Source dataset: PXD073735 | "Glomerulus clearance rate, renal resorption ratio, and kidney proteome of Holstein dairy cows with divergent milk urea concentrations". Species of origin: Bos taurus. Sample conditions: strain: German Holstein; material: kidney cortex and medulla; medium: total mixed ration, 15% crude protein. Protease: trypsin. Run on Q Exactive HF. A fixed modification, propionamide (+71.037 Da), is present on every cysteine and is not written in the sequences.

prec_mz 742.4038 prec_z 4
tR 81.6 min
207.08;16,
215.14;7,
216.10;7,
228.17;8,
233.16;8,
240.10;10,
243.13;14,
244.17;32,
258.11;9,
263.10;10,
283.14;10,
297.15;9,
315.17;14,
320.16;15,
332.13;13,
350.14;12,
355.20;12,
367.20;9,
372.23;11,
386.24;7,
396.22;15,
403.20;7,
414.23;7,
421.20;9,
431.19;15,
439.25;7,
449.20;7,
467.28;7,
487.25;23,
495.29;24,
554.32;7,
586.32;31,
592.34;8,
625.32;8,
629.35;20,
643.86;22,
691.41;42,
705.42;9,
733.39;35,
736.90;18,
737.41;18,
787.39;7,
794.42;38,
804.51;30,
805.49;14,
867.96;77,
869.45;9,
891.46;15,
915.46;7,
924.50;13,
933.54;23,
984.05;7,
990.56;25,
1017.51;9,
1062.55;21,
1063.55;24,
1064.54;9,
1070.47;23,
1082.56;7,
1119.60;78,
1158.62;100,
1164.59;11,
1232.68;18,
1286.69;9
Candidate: VPGQLPVLEGEIFDSVKPGLSAFVDQPK [fairly high, 95%]
Mods: none | Elemental formula: C137H216N32O41 | Mass error: +2.0 ppm | Explained intensity: 70% | Bond coverage: 18 of 27 | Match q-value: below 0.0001 | Order not fixed by the main ion series: V1-L5, S15-V16, P18-L20, S21-A22, P27-K28
Ion assignments: y2 244.17, y3 372.23, y4 487.25, y5 586.32, y6 733.39, y6(2+) 367.20, y8 891.46, y11 1158.62, y12 1286.69, y12(2+) 643.86, y14(2+) 736.90, y15(2+) 794.42, y16(2+) 867.96, y17(2+) 924.50, y19(2+) 1017.51, b5 495.29, b6 592.34, b7 691.41, b8 804.51, b9 933.54, b10 990.56, b11 1119.60, b12 1232.68, y3-NH3 355.20, y7-NH3 787.39, int. LE-CO 215.14, int. VK 228.17, int. LE 243.13, int. FD 263.10, int. PGQ 283.14, int. FDS-H2O 332.13, int. FDS 350.14, int. PVLE 439.25, int. FDSV 449.20, int. PVLEGE 625.32